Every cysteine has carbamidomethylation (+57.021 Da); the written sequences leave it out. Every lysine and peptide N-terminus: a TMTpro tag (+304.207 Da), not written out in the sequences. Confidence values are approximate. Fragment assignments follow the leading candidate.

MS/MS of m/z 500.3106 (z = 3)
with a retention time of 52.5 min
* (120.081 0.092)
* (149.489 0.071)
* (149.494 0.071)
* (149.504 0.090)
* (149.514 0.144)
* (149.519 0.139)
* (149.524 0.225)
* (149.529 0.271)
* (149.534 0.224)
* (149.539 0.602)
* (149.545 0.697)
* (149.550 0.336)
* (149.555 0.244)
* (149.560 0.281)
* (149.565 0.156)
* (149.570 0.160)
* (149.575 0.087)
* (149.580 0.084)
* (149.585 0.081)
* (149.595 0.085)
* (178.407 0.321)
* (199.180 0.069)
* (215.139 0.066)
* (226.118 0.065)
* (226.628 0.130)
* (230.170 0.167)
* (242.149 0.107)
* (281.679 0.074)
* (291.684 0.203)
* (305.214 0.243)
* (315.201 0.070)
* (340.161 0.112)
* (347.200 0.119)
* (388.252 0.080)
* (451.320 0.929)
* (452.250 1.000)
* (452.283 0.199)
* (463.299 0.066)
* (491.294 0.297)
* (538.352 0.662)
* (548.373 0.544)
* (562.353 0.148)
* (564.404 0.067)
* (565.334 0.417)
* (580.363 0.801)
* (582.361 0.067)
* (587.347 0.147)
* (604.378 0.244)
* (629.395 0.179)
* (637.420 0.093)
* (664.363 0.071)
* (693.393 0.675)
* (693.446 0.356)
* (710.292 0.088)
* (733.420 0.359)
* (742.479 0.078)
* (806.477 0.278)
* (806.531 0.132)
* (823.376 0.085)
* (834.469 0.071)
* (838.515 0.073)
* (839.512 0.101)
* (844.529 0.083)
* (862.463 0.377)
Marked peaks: 451.320 (y1+ +K) | 580.363 (y2+ +E) | 693.446 (y3+ +L) | 806.531 (y4+ +L) | 452.250 (b1+ +M(+15.99)) | 565.334 (b2+ +L) | 693.393 (b3+ +Q) | 806.477 (b4+ +L) | 562.353 (y2-H2O+) | 281.679 (y2-H2O++) | 629.395 (b3-CH4SO+) | 742.479 (b4-CH4SO+) | 305.214 (whole tag)
Best match: M(+15.99)LQLLEK (prob. 99%)
Calculated mass: 1497.9086 Da; Bond coverage: 6 of 6; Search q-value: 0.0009; Protein: Ethylmalonyl-CoA decarboxylase (ECHDC1, Q9NTX5); Position in protein: 83-89; Organism: Homo sapiens; Observed mass: 1497.910 Da; Residues whose order the peaks leave open: none

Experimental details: The sample derives from Homo sapiens. Sample details: strain: HCT116; material: cell lysate; extract: soluble fraction after 48-58 °C heat gradient; multiplexed treatments: water control, O-acetyl-ADP-ribose, ADP-ribose, nicotinamide, NAD, AMP (1 mM each). Digested with trypsin. The instrument was Orbitrap Fusion Lumos, and the fragmentation method was HCD.